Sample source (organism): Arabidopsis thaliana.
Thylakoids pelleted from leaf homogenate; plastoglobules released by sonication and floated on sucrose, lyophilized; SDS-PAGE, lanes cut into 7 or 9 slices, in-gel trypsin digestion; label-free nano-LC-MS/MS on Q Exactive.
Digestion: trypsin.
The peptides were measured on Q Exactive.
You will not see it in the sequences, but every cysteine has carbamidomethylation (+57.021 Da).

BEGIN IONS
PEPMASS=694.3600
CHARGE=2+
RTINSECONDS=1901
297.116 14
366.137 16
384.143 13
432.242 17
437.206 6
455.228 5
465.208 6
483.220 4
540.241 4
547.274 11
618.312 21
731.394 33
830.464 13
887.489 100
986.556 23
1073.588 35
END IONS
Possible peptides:
1. EGQSVGVIADGIDK [0.99]
Share of listed intensity explained: 81%
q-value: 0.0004
Measured neutral mass: 1386.705 Da
Residues the ladder does not order: E1-Q3, G11-K14
Explained peaks: {"432.242": "y4+", "547.274": "y5+", "618.312": "y6+", "731.394": "y7+", "830.464": "y8+", "887.489": "y9+", "986.556": "y10+", "1073.588": "y11+", "483.220": "b5-H2O+", "540.241": "b6-H2O+"}